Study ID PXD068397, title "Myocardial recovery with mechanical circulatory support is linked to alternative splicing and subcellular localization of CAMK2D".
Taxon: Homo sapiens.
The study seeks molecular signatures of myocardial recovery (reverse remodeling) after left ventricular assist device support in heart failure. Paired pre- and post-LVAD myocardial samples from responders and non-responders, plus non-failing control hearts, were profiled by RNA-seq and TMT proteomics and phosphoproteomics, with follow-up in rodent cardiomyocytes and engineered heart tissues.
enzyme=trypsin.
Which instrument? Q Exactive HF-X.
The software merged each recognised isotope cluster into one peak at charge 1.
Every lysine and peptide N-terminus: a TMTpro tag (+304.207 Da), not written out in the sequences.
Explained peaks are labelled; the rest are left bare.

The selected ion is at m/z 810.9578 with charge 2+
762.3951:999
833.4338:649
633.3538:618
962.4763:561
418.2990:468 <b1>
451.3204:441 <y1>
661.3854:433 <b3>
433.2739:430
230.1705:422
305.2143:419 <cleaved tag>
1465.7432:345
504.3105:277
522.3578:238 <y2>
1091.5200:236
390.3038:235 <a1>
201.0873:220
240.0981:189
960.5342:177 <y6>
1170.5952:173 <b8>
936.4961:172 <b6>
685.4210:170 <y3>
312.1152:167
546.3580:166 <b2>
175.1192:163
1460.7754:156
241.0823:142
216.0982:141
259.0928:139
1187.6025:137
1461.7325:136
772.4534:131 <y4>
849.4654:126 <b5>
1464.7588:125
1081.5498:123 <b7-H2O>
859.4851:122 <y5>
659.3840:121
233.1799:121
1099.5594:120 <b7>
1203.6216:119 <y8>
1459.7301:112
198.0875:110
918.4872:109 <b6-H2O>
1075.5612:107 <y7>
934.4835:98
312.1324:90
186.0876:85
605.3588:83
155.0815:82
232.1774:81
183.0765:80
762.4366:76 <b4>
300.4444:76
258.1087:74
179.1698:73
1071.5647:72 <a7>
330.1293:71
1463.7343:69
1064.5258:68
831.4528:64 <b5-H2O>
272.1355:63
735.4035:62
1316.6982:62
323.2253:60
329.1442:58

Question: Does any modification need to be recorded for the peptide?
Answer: No, none to report.

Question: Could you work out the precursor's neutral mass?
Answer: From (m/z − 1.00728) × 2 we get 1619.901 Da.

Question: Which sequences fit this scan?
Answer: LQDTSSYAK
How sure: firm, 99%

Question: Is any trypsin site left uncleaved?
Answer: Zero missed sites.